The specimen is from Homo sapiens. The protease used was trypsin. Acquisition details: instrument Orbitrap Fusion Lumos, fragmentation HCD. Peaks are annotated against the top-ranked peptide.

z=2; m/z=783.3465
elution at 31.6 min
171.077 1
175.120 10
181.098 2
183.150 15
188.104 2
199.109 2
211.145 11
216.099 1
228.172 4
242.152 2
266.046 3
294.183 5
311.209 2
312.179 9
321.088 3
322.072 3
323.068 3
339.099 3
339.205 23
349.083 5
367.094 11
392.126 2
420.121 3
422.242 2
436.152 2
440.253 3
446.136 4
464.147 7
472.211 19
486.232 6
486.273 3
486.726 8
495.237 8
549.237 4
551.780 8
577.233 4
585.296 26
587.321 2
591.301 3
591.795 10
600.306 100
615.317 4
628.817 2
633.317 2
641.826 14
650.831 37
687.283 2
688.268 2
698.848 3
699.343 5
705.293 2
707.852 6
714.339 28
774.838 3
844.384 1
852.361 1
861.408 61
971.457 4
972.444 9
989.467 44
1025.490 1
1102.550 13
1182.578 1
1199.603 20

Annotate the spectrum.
{"y1": 175.120, "internal-TP-H2O": 181.098, "internal-PL-CO": 183.150, "internal-NT-CO": 188.104, "internal-TP": 199.109, "internal-PL": 211.145, "internal-NT": 216.099, "internal-LQ": 242.152, "b2": 266.046, "y2": 312.179, "a3": 339.099, "internal-PLQ": 339.205, "b3-H2O": 349.083, "b3": 367.094, "a4": 436.152, "internal-TPLQ": 440.253, "b4-H2O": 446.136, "b4": 464.147, "y3": 472.211, "y7-H2O(2+)": 486.232, "internal-PLQF": 486.273, "y7-NH3(2+)": 486.726, "y7(2+)": 495.237, "a5": 549.237, "y8(2+)": 551.780, "b5": 577.233, "y4": 585.296, "y9-H2O(2+)": 591.301, "y9-NH3(2+)": 591.795, "y9(2+)": 600.306, "internal-PLQFE": 615.317, "y10-H2O(2+)": 641.826, "y10(2+)": 650.831, "b6-H2O": 687.283, "b6-NH3": 688.268, "y11-H2O(2+)": 698.848, "y11-NH3(2+)": 699.343, "b6": 705.293, "y11(2+)": 707.852, "y5": 714.339, "prec-NH3(2+)": 774.838, "y6-NH3": 844.384, "b7": 852.361, "y6": 861.408, "y7-H2O": 971.457, "y7-NH3": 972.444, "y7": 989.467, "y8": 1102.550, "y9-NH3": 1182.578, "y9": 1199.603}

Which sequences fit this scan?
C(+47.98)NTPLQFELC(+57.02)HR (90%)

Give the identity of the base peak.
Ion: y9(2+). m/z: 600.306. Corresponds to the last 9 residues (PLQFELCHR), charge 2+.

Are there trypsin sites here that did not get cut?
No site was missed.

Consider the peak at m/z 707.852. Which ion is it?
m/z 707.852 is assigned as y11(2+), that is, the last 11 residues (NTPLQFELCHR), charge 2+.